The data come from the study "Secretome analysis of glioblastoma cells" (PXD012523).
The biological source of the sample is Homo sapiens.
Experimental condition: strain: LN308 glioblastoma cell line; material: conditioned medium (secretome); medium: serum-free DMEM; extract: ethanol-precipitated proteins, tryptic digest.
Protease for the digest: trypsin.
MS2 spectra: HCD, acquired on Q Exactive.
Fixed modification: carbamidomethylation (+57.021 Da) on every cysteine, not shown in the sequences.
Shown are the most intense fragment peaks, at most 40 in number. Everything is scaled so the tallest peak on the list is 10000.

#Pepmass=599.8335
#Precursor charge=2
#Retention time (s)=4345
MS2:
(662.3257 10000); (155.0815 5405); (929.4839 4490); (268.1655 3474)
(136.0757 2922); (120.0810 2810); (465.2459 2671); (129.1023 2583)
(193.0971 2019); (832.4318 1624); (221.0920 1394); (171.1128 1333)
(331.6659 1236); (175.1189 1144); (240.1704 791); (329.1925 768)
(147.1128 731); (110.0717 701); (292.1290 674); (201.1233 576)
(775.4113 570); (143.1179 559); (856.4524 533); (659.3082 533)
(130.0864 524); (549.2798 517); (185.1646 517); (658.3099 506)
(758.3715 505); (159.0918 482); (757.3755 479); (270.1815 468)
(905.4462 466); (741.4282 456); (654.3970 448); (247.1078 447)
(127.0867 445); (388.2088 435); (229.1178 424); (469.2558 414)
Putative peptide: LGVPGLP(ox)GYPGR, probable
Molecular formula: C55H87N15O15; Precursor mass error: +1.5 ppm; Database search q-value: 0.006; Precursor neutral mass: 1197.652 Da; Order not shown by the fragments: L1-G2, G8-Y9, P10-G11
Peak annotations: y1 (175.12), y3 (329.19), y5 (549.28), y6 (662.33), y6++ (331.67), y7 (775.41), y7++ (388.21), y8 (832.43), y9 (929.48), y9++ (465.25), b2 (171.11), b3 (270.18), a2 (143.12), int PG-CO (127.09), int PG (155.08), int GY-CO (193.10), int GY (221.09), int PGL (268.17), immonium Y (136.08)